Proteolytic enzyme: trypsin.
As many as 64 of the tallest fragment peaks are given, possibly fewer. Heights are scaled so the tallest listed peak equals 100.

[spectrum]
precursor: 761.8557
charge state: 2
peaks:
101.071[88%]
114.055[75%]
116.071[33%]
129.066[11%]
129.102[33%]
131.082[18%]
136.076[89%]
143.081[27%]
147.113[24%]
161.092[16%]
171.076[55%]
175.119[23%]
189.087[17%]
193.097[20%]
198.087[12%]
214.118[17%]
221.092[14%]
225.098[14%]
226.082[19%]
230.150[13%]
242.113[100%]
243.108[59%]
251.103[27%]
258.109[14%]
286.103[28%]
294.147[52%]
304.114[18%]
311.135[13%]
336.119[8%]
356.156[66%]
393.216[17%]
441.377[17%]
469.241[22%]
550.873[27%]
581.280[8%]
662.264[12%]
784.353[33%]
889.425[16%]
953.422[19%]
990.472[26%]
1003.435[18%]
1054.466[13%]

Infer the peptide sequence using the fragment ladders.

Converting the precursor at m/z 761.8557 (2+) to neutral mass gives 1521.697 Da.

Reading from the C-terminal end, the y series starts at water plus a proton (19.018):
y1 147.113: +128.095 = K
y2 294.147: +147.034 = M(+15.99)
y3 393.216: +99.069 = V
y? 953.422: +560.206 = a stretch of undetermined residues
y? 1054.466: +101.044 = T
How far from the last y ion to MH+? 468.24 = a stretch of undetermined residues

b fragments, read from the N-terminus, starting with one proton (1.007):
b1 114.055: +113.048 = A with the terminal +42.01
b2 242.113: +128.058 = Q
b3 356.156: +114.043 = N
b4 469.241: +113.085 = L/I

These steps get as far as [Acetyl]-AQNLT<560.206>VM[Oxidation]K, leaving the gaps open. L is written for L/I.

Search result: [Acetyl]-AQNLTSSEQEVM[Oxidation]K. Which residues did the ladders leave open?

560.206 Da is SSEQE, whose residues add up to 560.208.
Total: 1521.698 Da calculated, 1521.697 Da from the precursor.

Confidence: firm
Explained peaks:
* 147.113 = y_1+
* 294.147 = y_2+
* 393.216 = y_3+
* 953.422 = y_8+
* 1054.466 = y_9+
* 114.055 = b_1+
* 242.113 = b_2+
* 356.156 = b_3+
* 469.241 = b_4+
* 129.102 = y_1-H2O+
* 230.150 = y_2-CH4SO+
* 889.425 = y_8-CH4SO+
* 990.472 = y_9-CH4SO+
* 214.118 = a_2+
* 286.103 = internal-SSE-H2O
* 304.114 = internal-SSE
* 101.071 = imm Q